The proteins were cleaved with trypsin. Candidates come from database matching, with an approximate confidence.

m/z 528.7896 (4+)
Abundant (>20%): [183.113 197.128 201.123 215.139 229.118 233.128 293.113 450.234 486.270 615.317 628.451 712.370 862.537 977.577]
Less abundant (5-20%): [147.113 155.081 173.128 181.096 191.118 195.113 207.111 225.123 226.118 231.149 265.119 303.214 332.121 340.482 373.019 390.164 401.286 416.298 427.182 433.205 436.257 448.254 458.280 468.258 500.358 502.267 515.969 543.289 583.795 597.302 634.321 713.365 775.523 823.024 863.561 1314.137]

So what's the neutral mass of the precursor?
A neutral mass of 2111.129 Da follows from (m/z − 1.00728) × 4.

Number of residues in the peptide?
17 residues.

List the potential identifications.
{"EVKFEPYELDSFVLLRK": "confident"}

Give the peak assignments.
147.113 = y1; 201.123 = a2; 229.118 = b2; 265.119 = int. YE-CO; 293.113 = int. YE; 303.214 = y2; 390.164 = int. EPY; 416.298 = y3; 486.270 = b4-H2O; 502.267 = int. KFEP; 615.317 = b5-H2O; 628.451 = y5; 712.370 = b6-H2O; 775.523 = y6; 977.577 = y8

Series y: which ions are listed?
y1, y2, y3, y5, y6 and y8.

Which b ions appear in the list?
b2.